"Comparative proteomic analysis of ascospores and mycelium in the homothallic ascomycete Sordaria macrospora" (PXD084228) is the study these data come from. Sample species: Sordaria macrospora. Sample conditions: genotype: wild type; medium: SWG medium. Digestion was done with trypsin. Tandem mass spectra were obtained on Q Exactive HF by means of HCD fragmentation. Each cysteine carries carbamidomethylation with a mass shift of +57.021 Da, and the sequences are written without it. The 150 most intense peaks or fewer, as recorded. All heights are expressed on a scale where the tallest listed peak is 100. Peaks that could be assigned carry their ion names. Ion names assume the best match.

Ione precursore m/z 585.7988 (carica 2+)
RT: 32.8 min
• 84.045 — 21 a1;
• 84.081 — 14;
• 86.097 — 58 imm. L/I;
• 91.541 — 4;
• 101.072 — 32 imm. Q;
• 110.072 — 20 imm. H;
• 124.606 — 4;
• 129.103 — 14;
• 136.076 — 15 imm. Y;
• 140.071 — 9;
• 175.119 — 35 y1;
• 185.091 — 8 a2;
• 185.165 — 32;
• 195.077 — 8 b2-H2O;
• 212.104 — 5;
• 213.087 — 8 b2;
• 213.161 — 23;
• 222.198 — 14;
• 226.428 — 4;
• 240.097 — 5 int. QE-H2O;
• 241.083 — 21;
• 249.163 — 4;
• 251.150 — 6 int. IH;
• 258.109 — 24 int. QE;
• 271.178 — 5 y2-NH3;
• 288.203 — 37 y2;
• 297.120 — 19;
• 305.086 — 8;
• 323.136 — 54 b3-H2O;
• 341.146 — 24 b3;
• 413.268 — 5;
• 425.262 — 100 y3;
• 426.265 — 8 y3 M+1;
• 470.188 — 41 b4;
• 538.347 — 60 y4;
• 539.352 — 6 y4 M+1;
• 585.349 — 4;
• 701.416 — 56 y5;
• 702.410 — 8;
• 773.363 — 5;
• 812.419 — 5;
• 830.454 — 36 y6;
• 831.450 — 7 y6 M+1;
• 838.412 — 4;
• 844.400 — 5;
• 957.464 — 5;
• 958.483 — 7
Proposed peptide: [Gln->pyro-Glu]-QTQEYIHIR
Certainty: almost certain
Lower-ranked matches: none close
PTMs: cyclisation to pyroglutamate on the N-terminus
Calculated mass: 1169.5829 Da
Precursor error: +0.1 ppm
Share of listed intensity explained: 75%
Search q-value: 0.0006
Source protein: SUI1 domain-containing protein (SMACR_05425, A0A8S8ZEB6)
Residues: 135-143
Species: Sordaria macrospora
Measured neutral mass: 1169.583 Da
Residues whose order the peaks leave open: Q1-T2